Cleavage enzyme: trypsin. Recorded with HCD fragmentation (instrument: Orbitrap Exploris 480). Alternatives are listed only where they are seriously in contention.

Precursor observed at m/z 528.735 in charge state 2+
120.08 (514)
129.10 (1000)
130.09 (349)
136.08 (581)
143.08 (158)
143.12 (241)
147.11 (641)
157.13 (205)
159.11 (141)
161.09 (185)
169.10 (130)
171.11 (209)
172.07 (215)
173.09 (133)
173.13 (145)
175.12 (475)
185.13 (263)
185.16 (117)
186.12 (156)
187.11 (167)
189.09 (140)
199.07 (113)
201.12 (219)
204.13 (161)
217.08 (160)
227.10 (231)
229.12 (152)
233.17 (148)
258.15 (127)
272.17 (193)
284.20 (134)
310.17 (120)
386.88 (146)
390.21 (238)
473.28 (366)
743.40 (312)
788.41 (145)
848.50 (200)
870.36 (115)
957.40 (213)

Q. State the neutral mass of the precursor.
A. 1055.455 Da; that is (m/z − 1.00728) times 2.

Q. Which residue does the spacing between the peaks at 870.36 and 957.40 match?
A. Delta = 87.04; match: serine (S) (residue mass 87.03).

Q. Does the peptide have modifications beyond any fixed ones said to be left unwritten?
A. No, none to report.

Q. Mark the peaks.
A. 129.10 is y1-H2O | 147.11 is y1 | 136.08 is Imm-Y | 130.09 is y1-NH3 | 390.21 is y3 | 957.40 is y8 | 187.11 is b2 | 204.13 is y2 | 186.12 is y2-H2O | 159.11 is a2 | 169.10 is b2-H2O | 870.36 is y7

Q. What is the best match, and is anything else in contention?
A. VSDDSYWGK
Probability correct: 0.99

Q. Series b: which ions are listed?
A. b2.